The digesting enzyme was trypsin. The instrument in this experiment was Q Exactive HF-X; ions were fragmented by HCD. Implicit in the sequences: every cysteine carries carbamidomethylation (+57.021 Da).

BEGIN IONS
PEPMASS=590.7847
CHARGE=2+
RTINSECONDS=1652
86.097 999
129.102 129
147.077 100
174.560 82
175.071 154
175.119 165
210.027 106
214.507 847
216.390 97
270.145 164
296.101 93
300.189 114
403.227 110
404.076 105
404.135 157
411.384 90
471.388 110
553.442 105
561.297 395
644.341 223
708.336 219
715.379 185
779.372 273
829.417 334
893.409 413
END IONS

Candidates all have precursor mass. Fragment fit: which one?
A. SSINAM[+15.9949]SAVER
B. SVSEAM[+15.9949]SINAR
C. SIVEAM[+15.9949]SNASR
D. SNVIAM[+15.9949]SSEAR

Option A.

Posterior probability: 99%
Peaks accounted for: 175.119 [y1 +R], 403.227 [y3 +VE], 561.297 [y5 +SA], 708.336 [y6 +M[+15.9949]], 779.372 [y7 +A], 893.409 [y8 +N], 175.071 [b2 +SS], 829.417 [y8-CH4SO], 270.145 [b3-H2O], 147.077 [a2], 86.097 [immonium L/I]